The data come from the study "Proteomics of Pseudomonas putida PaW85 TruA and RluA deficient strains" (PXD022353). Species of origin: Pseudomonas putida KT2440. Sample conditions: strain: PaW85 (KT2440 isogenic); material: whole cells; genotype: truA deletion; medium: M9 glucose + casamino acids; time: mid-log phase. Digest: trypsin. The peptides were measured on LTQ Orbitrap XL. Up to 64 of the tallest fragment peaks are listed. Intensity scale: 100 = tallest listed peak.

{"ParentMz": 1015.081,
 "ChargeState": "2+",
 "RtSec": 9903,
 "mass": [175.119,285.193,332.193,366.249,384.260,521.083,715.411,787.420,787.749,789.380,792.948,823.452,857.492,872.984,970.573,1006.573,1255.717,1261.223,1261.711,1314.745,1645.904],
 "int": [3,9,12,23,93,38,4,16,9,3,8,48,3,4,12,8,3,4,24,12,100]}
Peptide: GVKVPGHVDAVLAAAQALNKA (confidence 90%)
Modifications: none
Chemical formula: C90H153N27O26
Theoretical neutral mass: 2028.1480 Da
Matched intensity: 78%
Cleavages seen: 8 of 20
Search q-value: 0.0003
Protein: thioredoxin-dependent peroxiredoxin (PP_1235, Q88NH4)
What each peak is:
285.193,b3+
332.193,y3+
366.249,b4-H2O+
384.260,b4+
715.411,y7+
792.948,b17++
823.452,y17++
857.492,y9+
872.984,y18++
970.573,y10+
1006.573,p-NH3++
1255.717,y13+
1314.745,b14+
1645.904,y17+